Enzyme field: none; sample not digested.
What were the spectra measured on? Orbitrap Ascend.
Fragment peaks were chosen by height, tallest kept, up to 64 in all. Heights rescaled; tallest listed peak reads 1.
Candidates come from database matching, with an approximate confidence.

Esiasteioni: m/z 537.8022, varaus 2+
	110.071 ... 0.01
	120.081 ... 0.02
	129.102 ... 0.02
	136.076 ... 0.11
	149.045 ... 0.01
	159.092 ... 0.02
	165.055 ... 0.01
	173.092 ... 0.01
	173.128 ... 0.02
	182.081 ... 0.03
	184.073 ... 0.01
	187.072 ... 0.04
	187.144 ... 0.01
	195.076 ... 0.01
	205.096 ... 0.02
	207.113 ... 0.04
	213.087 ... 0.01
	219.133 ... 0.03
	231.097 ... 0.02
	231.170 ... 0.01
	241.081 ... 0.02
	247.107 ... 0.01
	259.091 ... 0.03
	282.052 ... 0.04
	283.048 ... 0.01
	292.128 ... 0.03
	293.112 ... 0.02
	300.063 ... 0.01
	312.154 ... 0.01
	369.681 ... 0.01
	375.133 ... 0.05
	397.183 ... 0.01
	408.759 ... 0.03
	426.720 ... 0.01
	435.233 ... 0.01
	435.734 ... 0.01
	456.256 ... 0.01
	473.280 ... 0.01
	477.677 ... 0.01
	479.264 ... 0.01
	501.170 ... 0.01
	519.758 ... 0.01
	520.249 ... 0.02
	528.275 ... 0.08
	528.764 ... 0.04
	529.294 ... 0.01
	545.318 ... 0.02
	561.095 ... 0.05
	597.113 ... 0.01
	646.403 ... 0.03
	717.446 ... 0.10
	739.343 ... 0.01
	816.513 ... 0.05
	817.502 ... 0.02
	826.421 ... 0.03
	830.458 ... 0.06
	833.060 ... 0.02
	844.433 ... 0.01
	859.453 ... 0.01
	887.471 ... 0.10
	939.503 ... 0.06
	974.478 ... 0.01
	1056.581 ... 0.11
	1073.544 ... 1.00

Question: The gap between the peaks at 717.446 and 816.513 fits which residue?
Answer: With a residue mass of 99.068, valine (V) matches the gap of 99.067.

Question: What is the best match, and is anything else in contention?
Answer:
1) EEVAMRKLV 99%

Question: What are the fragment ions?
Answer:
ion	m/z
y2	231.170
y5	646.403
y6	717.446
y7	816.513
y7 2+	408.759
y8 2+	473.280
b2	259.091
b7	844.433
b8 2+	479.264
b2-H2O	241.081
b7-H2O	826.421
b8-H2O	939.503
a2	231.097
precursor-NH3 2+	529.294

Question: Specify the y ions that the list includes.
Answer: y2, y5, y6, y7 and y8.